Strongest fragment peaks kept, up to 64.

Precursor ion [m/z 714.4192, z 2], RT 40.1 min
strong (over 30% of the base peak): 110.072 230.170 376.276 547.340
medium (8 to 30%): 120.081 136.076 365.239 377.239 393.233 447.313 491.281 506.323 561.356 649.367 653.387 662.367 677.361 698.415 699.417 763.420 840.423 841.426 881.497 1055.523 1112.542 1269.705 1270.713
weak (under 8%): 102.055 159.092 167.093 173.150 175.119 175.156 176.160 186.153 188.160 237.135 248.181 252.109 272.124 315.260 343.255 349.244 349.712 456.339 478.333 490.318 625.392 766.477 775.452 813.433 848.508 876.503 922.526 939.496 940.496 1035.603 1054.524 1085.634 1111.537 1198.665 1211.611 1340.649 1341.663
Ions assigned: 376.276 is y1, 490.318 is y2, 547.340 is y3, 662.367 is y4, 775.452 is y5, 922.526 is y6, 1035.603 is y7, 393.233 is b1, 506.323 is b2, 653.387 is b3, 766.477 is b4, 881.497 is b5, 365.239 is a1, 625.392 is a3, 120.081 is F immonium, 136.076 is Y immonium, 230.170 is cleaved tag
Match: [+229.1629]-YLFLN[+0.9840]GNK[+229.1629] (confidence 99%)
Mods: a TMT 6/10/11-plex tag on the N-terminus, deamidation on N5 and a TMT 6/10/11-plex tag on K8
Monoisotopic mass: 1426.8226 Da
Precursor mass error: +0.9 ppm
Bonds covered: 7 of 7
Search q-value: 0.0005
Source protein: Leucine-rich alpha-2-glycoprotein (LRG1, P02750)
Precursor neutral mass: 1426.824 Da
Order not shown by the fragments: none

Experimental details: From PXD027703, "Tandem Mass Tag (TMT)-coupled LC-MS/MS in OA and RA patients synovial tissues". The sample is from Homo sapiens. Recorded for this sample: run type: fraction series; material: synovial tissue; mixed groups: rheumatoid arthritis pools and osteoarthritis pools; extract: high pH reversed-phase peptide fraction. Digestion of the proteins employed trypsin. Peptides were fragmented with HCD and the spectra were recorded on Q Exactive.